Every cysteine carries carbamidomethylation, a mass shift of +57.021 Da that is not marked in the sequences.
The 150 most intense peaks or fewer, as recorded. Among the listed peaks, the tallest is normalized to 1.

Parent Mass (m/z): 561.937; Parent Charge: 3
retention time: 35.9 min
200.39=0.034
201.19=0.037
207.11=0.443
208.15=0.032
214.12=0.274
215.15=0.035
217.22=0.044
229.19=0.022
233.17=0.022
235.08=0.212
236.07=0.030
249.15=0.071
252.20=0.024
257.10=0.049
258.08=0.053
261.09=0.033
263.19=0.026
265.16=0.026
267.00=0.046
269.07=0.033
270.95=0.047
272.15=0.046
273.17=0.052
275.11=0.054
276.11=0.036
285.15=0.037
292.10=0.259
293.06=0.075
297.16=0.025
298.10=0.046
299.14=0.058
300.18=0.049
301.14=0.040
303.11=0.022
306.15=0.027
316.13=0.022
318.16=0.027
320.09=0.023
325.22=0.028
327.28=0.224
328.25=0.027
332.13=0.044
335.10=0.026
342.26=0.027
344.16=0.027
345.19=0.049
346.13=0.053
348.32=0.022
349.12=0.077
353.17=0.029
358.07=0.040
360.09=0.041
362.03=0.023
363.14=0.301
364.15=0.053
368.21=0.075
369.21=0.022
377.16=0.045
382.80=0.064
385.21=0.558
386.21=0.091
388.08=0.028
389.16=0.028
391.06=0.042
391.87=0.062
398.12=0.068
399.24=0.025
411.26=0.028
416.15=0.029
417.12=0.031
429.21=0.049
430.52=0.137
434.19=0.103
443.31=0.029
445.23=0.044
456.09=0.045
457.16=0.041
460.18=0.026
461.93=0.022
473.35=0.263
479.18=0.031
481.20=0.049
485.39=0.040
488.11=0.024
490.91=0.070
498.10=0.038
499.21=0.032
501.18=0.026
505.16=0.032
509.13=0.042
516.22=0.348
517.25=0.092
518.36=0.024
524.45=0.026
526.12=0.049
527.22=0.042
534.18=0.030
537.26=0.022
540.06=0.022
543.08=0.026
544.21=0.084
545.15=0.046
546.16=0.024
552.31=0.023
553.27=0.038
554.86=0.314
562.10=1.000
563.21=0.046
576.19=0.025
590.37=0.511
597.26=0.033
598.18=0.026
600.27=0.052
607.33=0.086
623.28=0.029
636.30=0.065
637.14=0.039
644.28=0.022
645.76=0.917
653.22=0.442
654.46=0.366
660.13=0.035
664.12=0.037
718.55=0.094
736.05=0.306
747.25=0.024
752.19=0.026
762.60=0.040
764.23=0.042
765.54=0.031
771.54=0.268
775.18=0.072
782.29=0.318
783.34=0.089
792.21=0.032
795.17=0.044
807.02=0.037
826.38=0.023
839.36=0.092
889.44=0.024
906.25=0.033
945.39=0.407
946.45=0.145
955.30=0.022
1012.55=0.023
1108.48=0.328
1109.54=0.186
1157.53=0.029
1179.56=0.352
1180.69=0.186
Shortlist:
  AAAYQAYYEHMPLR | 99%
PTMs: none
Molecular formula: C77H110N20O21S
Calculated mass: 1682.7875 Da
Share of listed intensity explained: 42%
Protein: Alkaline phosphatase D (phoD, P42251)
Location: 292-305
Residues whose order the peaks leave open: P12-R14
Peaks accounted for:
214.12  b3
327.28  y5++
349.12  a4
368.21  y3-NH3
369.21  y3-NH3 13C
377.16  b4
385.21  y3
386.21  y3 13C
473.35  y7++
505.16  b5
516.22  y4
517.25  y4 13C
554.86  y8++
576.19  b6
590.37  y9++
653.22  y5
736.05  y11++
771.54  y12++
782.29  y6
783.34  y6 13C
945.39  y7
946.45  y7 13C
1108.48  y8
1109.54  y8 13C
1179.56  y9
1180.69  y9 13C

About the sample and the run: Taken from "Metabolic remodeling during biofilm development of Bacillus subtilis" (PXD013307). The analysed material came from Bacillus subtilis subsp. subtilis NCIB 3610 = ATCC 6051 = DSM 10. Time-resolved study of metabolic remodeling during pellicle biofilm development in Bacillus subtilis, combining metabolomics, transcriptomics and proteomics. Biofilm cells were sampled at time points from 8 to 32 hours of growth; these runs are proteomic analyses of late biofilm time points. Recorded for this sample: strain: NCIB 3610; material: pellicle biofilm cells; time: 28 h. Digestion: trypsin. Fragmentation | HCD. Expect fragment mass errors of up to 0.5 m/z.